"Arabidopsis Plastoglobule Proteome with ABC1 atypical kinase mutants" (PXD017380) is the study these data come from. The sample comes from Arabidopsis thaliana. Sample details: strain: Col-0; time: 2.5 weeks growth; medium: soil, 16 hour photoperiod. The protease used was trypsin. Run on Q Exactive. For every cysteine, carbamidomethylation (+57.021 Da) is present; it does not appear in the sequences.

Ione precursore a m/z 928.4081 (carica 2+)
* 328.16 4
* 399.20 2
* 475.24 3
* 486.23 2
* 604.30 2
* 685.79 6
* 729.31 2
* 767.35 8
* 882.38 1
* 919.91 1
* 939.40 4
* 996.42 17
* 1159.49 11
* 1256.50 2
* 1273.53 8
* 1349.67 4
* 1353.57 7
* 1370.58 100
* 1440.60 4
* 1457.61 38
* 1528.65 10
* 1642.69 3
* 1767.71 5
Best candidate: VNNASPNYGGDYEWNR
Estimated confidence: 99%
Modifications: none
Chemical formula: C80H110N24O28
Calculated mass: 1854.7921 Da
Share of listed intensity explained: 95%
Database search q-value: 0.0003
Neutral mass: 1854.802 Da
Residues whose order the peaks leave open: V1-N2, Y12-E13, W14-R16
Peak annotations:
* 328.16 4 (b3)
* 399.20 2 (b4)
* 475.24 3 (y3)
* 486.23 2 (b5)
* 604.30 2 (unknown)
* 685.79 6 (y11^2)
* 729.31 2 (y12^2)
* 767.35 8 (y5)
* 882.38 1 (y6)
* 919.91 1 (unknown)
* 939.40 4 (y7)
* 996.42 17 (y8)
* 1159.49 11 (y9)
* 1256.50 2 (y10-NH3)
* 1273.53 8 (y10)
* 1349.67 4 (unknown)
* 1353.57 7 (y11-NH3)
* 1370.58 100 (y11)
* 1440.60 4 (y12-NH3)
* 1457.61 38 (y12)
* 1528.65 10 (y13)
* 1642.69 3 (y14)
* 1767.71 5 (unknown)